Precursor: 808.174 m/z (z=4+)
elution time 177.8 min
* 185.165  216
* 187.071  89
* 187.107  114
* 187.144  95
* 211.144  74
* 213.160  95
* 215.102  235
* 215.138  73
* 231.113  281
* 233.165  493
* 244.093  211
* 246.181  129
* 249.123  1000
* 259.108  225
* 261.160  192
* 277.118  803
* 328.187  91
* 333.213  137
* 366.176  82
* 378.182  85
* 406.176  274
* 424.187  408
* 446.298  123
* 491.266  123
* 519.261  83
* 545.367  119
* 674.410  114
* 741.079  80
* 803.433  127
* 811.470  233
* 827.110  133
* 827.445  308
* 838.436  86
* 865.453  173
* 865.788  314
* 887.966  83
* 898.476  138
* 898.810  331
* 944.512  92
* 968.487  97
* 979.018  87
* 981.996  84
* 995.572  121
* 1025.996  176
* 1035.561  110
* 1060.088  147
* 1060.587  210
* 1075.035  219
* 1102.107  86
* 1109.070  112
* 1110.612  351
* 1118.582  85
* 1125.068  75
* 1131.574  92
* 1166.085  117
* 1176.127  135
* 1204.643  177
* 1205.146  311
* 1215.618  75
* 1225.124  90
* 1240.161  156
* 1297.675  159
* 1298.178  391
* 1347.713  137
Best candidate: EFFIVDAGMTELIRPALYQSHHEVLSVK
Reliability: secure
Close rivals: none
Molecular formula: C148H229N37O42S
Calculated monoisotopic mass: 3228.6642 Da
Share of listed intensity explained: 79%
Cleavages seen: 17 of 27
From protein: Diaminopimelate decarboxylase (lysA, Q8KCP2)
Taxon: Chlorobaculum tepidum
Peak assignments:
* 185.165  216 = int. IV-CO
* 187.071  89 = int. DA
* 187.107  114 = int. SV
* 187.144  95 = ?
* 211.144  74 = ?
* 213.160  95 = int. IV
* 215.102  235 = int. VD
* 215.138  73 = y4-NH3^2+
* 231.113  281 = ?
* 233.165  493 = int. FI-CO
* 244.093  211 = int. DAG
* 246.181  129 = y2
* 249.123  1000 = a2
* 259.108  225 = b2-H2O
* 261.160  192 = int. FI
* 277.118  803 = b2
* 328.187  91 = int. IVD
* 333.213  137 = y3
* 366.176  82 = int. HEV
* 378.182  85 = ?
* 406.176  274 = b3-H2O
* 424.187  408 = b3
* 446.298  123 = y4
* 491.266  123 = ?
* 519.261  83 = b4-H2O
* 545.367  119 = y5
* 674.410  114 = y6
* 741.079  80 = ?
* 803.433  127 = y21^3+
* 811.470  233 = y7
* 827.110  133 = y22^3+
* 827.445  308 = y22^3+ 13C
* 838.436  86 = ?
* 865.453  173 = y23^3+
* 865.788  314 = y23^3+ 13C
* 887.966  83 = ?
* 898.476  138 = y24^3+
* 898.810  331 = y24^3+ 13C
* 944.512  92 = ?
* 968.487  97 = ?
* 979.018  87 = ?
* 981.996  84 = ?
* 995.572  121 = y17^2+
* 1025.996  176 = ?
* 1035.561  110 = y9
* 1060.088  147 = y18^2+
* 1060.587  210 = y18^2+ 13C
* 1075.035  219 = ?
* 1102.107  86 = y19-NH3^2+
* 1109.070  112 = ?
* 1110.612  351 = y19^2+
* 1118.582  85 = ?
* 1125.068  75 = ?
* 1131.574  92 = ?
* 1166.085  117 = ?
* 1176.127  135 = y20^2+
* 1204.643  177 = y21^2+
* 1205.146  311 = y21^2+ 13C
* 1215.618  75 = ?
* 1225.124  90 = ?
* 1240.161  156 = y22^2+
* 1297.675  159 = y23^2+
* 1298.178  391 = y23^2+ 13C
* 1347.713  137 = ?

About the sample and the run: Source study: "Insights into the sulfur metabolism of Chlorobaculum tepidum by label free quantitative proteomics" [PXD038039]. The sample under study is from Chlorobaculum tepidum TLS. Sample conditions: material: whole cell lysate; time: 20 hours post incubation. Proteolysis: trypsin. Fragmentation: HCD.